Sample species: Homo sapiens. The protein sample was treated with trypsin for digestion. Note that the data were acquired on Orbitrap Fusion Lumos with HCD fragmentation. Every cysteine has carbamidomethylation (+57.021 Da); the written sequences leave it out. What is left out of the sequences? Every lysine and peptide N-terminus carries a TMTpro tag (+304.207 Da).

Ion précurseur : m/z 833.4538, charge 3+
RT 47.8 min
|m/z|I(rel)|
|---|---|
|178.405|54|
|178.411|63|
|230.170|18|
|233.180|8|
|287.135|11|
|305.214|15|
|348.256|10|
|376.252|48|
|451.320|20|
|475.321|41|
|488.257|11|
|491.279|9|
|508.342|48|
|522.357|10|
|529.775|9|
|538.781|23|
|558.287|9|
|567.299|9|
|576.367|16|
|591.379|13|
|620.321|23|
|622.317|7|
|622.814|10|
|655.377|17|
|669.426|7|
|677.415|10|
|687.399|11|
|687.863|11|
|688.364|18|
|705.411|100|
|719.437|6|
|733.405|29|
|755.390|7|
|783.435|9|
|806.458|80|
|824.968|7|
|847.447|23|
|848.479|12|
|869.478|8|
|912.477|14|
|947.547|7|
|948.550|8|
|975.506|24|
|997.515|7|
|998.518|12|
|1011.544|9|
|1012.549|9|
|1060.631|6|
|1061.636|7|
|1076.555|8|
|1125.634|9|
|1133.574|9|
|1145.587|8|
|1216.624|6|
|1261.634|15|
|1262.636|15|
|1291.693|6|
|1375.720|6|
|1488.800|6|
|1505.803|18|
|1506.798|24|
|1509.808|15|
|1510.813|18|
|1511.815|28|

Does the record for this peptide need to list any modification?
Yes; oxidation on M15.

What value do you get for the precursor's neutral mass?
2497.340 Da, the result of (m/z minus 1.00728) times 3.

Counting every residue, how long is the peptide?
17 amino acid residues.

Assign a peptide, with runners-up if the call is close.
- ADELNQTGQILVEQM(+15.99)GK (firm, 99%)

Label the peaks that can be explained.
y1 +K 451.320
y2 +G 508.342
y3 +M(+15.99) 655.377
y4 +Q 783.435
y5 +E 912.477
y6 +V 1011.544
b1 +A 376.252
b2 +D 491.279
b3 +E 620.321
b4 +L 733.405
b5 +N 847.447
b6 +Q 975.506
b7 +T 1076.555
b8 +G 1133.574
b9 +Q 1261.634
y3-CH4SO 591.379
y4-CH4SO 719.437
y5-CH4SO 848.479
y6-CH4SO 947.547
y7-CH4SO 1060.631
a1 348.256
a4 705.411
internal QTG 287.135
whole tag 305.214
y6-CH4SO isotope 948.550
y6 isotope 1012.549
y7-CH4SO isotope 1061.636
b9 isotope 1262.636

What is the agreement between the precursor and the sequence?
Theory gives m/z 833.4521; the error is then +2.1 ppm.

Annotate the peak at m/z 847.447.
m/z 847.447 is identified as b5, representing the first 5 residues (ADELN), charge 1+.

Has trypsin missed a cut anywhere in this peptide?
No missed sites.